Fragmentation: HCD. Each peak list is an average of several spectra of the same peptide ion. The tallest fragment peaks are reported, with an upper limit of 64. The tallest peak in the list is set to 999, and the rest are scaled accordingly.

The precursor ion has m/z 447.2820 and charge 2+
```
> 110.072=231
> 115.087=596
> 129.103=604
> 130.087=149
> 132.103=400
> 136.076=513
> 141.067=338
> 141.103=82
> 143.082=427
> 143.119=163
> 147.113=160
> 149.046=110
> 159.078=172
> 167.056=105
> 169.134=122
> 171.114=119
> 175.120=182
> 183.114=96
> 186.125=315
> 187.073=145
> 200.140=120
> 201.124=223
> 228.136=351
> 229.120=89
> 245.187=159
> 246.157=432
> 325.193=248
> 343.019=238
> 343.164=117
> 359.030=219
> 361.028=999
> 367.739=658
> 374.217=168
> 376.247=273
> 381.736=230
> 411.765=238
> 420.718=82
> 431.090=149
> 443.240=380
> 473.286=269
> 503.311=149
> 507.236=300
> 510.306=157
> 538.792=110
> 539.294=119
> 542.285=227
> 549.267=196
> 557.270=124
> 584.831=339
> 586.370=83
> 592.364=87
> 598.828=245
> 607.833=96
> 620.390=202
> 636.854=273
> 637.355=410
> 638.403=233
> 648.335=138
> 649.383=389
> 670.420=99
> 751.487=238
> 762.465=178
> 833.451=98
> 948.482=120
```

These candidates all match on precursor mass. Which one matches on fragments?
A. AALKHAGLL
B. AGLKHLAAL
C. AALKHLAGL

AALKHAGLL, candidate A. b and y ions matched to peaks: 13 for A, 5 for B and 9 for C.

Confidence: 99%
Annotation:
m/z 132.103: y1
m/z 245.187: y2
m/z 510.306: y5
m/z 638.403: y6
m/z 751.487: y7
m/z 376.247: y7^2
m/z 411.765: y8^2
m/z 143.082: b2
m/z 592.364: b6
m/z 649.383: b7
m/z 325.193: b7^2
m/z 762.465: b8
m/z 381.736: b8^2
m/z 503.311: b5-18
m/z 115.087: a2
m/z 110.072: immonium H